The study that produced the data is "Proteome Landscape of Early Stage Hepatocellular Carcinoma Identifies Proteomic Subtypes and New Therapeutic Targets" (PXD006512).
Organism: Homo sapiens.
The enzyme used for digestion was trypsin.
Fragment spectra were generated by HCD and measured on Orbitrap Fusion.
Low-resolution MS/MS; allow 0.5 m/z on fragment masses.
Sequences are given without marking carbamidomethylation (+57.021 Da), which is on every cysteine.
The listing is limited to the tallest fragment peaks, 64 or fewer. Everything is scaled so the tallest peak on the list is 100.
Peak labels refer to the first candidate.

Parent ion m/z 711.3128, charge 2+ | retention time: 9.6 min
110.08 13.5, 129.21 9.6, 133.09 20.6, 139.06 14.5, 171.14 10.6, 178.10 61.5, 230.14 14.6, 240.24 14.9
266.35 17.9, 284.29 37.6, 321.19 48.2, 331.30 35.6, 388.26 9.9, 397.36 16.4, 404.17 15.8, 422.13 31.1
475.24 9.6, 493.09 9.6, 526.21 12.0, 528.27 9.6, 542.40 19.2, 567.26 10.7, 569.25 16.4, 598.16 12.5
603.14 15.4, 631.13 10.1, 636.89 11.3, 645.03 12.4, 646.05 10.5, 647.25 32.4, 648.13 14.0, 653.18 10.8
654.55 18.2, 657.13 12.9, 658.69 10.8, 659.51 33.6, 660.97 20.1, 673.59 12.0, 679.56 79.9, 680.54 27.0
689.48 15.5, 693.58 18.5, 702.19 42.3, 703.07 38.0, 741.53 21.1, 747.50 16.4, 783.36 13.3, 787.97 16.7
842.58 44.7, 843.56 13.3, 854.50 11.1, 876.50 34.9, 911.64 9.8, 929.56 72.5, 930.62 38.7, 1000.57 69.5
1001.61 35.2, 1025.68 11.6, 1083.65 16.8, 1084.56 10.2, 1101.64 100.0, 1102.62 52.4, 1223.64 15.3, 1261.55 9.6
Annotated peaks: 284.29 y2 | 397.36 y3 | 654.55 y5 | 741.53 y6 | 842.58 y7 | 929.56 y8 | 1000.57 y9 | 1101.64 y10 | 1261.55 y11 | 321.19 b2 | 422.13 b3 | 129.21 y1-H2O | 266.35 y2-H2O | 1083.65 y10-H2O | 404.17 b3-H2O | 475.24 b4-H2O | 133.09 a1 | 702.19 parent-H2O²⁺ | 110.08 H immonium | 843.56 y7 iso1 | 930.62 y8 iso1 | 1001.61 y9 iso1 | 1084.56 y10-H2O iso1 | 1102.62 y10 iso1
Peptide: CCTASTSQELHK [confident]
PTMs: only the fixed ones; Molecular formula: C55H92N18O22S2; Calculated mass: 1420.6075 Da; Precursor mass error: +2.5 ppm; Share of listed intensity explained: 50%; Bond coverage: 9 of 11; Observed mass: 1420.611 Da; Order not fixed by the main ion series: Q8-E9, H11-K12